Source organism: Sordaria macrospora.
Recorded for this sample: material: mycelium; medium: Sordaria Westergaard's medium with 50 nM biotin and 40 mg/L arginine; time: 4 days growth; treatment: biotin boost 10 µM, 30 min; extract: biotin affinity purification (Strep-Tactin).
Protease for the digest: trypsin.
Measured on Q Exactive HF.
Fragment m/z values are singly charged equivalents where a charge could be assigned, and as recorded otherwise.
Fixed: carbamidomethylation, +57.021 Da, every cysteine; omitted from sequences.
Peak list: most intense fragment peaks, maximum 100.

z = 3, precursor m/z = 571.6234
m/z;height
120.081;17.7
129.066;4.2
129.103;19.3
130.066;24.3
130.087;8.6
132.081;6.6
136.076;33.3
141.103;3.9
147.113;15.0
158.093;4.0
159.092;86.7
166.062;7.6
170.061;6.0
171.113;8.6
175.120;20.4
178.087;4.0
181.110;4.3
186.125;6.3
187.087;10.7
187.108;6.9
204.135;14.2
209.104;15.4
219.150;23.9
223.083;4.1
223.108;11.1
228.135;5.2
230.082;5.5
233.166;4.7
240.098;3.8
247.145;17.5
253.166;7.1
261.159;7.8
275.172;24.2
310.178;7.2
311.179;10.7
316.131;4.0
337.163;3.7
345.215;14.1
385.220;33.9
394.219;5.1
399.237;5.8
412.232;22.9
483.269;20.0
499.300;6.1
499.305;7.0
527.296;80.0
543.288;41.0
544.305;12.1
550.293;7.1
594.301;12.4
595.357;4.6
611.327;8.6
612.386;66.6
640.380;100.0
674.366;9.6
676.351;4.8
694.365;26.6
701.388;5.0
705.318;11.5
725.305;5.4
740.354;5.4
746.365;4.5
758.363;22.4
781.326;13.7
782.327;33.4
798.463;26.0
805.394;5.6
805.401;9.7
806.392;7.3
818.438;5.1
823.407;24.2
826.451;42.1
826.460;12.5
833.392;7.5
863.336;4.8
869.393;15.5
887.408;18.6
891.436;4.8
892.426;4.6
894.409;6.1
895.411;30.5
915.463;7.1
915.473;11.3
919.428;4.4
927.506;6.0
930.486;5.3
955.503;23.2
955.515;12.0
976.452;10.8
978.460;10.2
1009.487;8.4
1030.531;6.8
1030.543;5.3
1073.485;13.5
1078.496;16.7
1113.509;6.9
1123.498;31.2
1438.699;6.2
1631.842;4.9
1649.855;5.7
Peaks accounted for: 129.103 -> y1-H2O | 130.087 -> y1-NH3 | 147.113 -> y1 | 159.092 -> immonium W | 186.125 -> y2-H2O | 187.108 -> y2-NH3 | 204.135 -> y2 | 253.166 -> b2-NH3 | 275.172 -> y3 | 337.163 -> QAH internal | 394.219 -> y4-H2O | 399.237 -> b3 | 412.232 -> y4 | 483.269 -> y5 | 499.300 -> a4 | 527.296 -> b4 | 550.293 -> precursor-CH4SO+++ | 594.301 -> y6-NH3 | 611.327 -> y6 | 612.386 -> a5 | 640.380 -> b5 | 694.365 -> y7-CH4SO | 746.365 -> b12-H2O++ | 758.363 -> y7 | 798.463 -> a6 | 823.407 -> y8-CH4SO | 826.460 -> b6 | 869.393 -> y8-H2O | 887.408 -> y8 | 927.506 -> a7 | 955.503 -> b7 | 1009.487 -> y9-CH4SO | 1073.485 -> y9 | 1438.699 -> b11
Top hit: LREQIWEM(ox)QAHAGK
Confidence: high
Mods: oxidation on M8; Chemical formula: C74H117N23O22S; Error: +1.1 ppm; Share of listed intensity explained: 50%; Cleavages seen: 11 of 13; Protein's organism: Sordaria macrospora; Neutral mass: 1711.848 Da